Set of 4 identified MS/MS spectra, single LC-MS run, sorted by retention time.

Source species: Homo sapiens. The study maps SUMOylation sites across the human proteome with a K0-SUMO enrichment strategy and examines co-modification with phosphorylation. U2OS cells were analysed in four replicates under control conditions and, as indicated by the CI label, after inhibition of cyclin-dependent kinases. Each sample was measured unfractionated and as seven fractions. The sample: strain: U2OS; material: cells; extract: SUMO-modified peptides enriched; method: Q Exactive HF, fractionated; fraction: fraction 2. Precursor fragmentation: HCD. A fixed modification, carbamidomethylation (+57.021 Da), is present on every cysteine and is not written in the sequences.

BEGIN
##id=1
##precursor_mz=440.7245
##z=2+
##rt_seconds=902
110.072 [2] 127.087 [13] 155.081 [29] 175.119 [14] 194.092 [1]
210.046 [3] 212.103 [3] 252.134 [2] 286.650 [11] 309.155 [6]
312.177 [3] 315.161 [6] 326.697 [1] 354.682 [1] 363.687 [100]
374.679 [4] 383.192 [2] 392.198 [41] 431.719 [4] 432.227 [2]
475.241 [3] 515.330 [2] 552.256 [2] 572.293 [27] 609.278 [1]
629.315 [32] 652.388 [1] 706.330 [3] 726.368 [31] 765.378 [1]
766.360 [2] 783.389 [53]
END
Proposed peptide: PGPGPYHR
Estimated confidence: 0.99
PTMs: none; Elemental formula: C40H57N13O10; Source protein: Serine/threonine-protein phosphatase 1 regulatory subunit 10 (PPP1R10, Q96QC0); Order taken from the database: none
Ion assignments:
363.69: y6++
783.39: y7+
392.20: y7++
629.32: y5+
726.37: y6+
155.08: b2+
572.29: y4+
175.12: y1+
127.09: a2+
286.65: y4++
309.16: b4+
315.16: y5++
431.72: prec-H2O++
706.33: b7+
312.18: y2+
475.24: y3+
212.10: GPG internal
110.07: imm H
552.26: PGPYH internal
252.13: b3+
766.36: y7-NH3+

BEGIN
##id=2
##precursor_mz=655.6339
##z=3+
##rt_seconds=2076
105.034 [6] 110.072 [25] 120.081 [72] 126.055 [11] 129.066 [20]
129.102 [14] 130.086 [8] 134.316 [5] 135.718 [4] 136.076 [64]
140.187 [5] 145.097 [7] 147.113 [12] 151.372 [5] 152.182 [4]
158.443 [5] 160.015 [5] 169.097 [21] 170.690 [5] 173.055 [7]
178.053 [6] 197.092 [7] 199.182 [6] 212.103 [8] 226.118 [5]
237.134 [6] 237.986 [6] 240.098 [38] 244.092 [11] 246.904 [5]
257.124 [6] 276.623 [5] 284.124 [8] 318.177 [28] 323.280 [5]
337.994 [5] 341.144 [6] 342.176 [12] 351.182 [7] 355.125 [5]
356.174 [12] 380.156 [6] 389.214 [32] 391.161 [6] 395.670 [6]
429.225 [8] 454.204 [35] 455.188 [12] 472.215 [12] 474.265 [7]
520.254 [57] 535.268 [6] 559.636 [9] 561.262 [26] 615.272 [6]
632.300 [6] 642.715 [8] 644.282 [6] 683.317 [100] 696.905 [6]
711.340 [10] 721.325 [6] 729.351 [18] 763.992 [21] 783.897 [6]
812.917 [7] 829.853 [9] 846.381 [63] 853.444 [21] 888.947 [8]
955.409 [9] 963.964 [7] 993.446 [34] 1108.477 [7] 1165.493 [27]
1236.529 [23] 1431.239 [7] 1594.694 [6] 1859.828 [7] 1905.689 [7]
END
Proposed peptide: (-17.03)-QGFRKEAGDFYYMAGNK
Estimated confidence: 0.99
PTMs: cyclisation to pyroglutamate on the N-terminus; Elemental formula: C89H125N23O26S; Source protein: Transcription factor 20 (TCF20, Q9UGU0); Order taken from the database: Q1-E6, G15-N16
Ion assignments:
683.32: y6+
120.08: imm F
136.08: imm Y
846.38: y7+
520.25: y5+
993.45: y8+
389.21: y4+
318.18: y3+
1165.49: y10+
1236.53: y11+
129.07: AG internal
129.10: y1-H2O+
147.11: y1+
244.09: AGD internal
130.09: y1-NH3+
1108.48: y9+
173.06: GD internal
391.16: AGDF internal

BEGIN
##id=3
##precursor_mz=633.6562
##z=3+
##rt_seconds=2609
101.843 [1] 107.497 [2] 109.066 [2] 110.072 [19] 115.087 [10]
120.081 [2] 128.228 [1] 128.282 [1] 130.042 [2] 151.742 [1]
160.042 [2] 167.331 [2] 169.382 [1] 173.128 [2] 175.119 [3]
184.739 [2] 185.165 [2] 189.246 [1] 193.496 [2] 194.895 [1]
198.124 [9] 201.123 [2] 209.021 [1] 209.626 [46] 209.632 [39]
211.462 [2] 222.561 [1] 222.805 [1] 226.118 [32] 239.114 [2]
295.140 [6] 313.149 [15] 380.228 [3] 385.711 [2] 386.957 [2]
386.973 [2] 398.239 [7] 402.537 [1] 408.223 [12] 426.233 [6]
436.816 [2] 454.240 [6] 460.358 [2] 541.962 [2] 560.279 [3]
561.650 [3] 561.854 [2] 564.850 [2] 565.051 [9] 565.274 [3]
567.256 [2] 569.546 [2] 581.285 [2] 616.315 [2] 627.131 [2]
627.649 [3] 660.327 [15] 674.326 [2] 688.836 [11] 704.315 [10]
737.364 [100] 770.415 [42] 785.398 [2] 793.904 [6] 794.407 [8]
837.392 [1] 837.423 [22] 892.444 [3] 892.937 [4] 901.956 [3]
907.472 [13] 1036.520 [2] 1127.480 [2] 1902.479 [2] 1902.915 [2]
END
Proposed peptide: PQSLPGPWEHPIQQER
Estimated confidence: 0.99
PTMs: none; Elemental formula: C85H127N25O25; Source protein: Bromodomain-containing protein 8 (BRD8, Q9H0E9); Order taken from the database: P1-Q2, P7-W8, P11-I12, Q13-E15
Ion assignments:
737.36: y12++
770.42: y6+
226.12: b2+
837.42: y14++
110.07: imm H
660.33: y10++
313.15: b3+
907.47: y7+
408.22: b4-H2O+
688.84: y11++
704.32: PGPWEH internal
198.12: a2+
794.41: y13++ isotope
398.24: a4+
426.23: b4+
454.24: y7++
793.90: y13++
295.14: b3-H2O+
892.94: y15-NH3++
627.65: prec-H2O+++
175.12: y1+
565.27: b10++
560.28: y4+
892.44: y15-H2O++
173.13: SL-CO internal
567.26: PGPWE internal
201.12: SL internal
1036.52: y8+
785.40: y13-NH3++
385.71: y6++

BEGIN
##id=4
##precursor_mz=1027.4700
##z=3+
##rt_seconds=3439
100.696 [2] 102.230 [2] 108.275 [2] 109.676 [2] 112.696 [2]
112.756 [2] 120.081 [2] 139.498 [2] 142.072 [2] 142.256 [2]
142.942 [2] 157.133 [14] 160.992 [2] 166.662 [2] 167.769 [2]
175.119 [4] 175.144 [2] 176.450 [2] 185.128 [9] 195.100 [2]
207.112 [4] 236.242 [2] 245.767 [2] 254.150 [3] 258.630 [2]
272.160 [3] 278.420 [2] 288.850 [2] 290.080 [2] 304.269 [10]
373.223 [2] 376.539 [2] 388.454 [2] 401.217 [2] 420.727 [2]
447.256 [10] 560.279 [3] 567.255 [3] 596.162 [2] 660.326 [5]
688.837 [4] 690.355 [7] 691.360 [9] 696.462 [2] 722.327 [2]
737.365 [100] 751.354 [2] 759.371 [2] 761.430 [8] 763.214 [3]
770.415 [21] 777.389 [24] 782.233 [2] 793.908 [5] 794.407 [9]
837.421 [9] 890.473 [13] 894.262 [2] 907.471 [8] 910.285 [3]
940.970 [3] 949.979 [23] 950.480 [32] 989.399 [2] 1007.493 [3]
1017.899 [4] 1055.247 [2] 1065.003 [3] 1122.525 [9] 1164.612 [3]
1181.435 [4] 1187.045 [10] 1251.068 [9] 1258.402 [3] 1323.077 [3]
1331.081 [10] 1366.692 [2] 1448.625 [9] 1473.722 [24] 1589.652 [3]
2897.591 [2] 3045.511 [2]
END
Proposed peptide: ALSFCEENDDPQSLPGPWEHPIQQER at M+1
Estimated confidence: 0.85
Other contenders: something else (prob. 0.15)
PTMs: only the fixed ones; Elemental formula: C133H195N37O46S; Source protein: Bromodomain-containing protein 8 (BRD8, Q9H0E9); Order taken from the database: A1-L2, E6-N8, P11-Q12, P17-E19, P21-I22, Q23-E25
Ion assignments:
737.37: y12++
950.48: y16++ isotope
1473.72: y12+
949.98: y16++
770.42: y6+
157.13: a2+
1331.08: y22++
837.42: y14++
1251.07: y21++
185.13: b2+
794.41: y13++ isotope
907.47: y7+
793.91: y13++
660.33: y10++
175.12: y1+
1181.44: b10+
688.84: y11++
272.16: b3+
560.28: y4+
1007.49: y17++
1065.00: y18++
940.97: y16-H2O++
254.15: b3-H2O+
1589.65: b14-NH3+
567.26: PGPWE internal
290.08: CE internal
120.08: imm F
401.22: b4-H2O+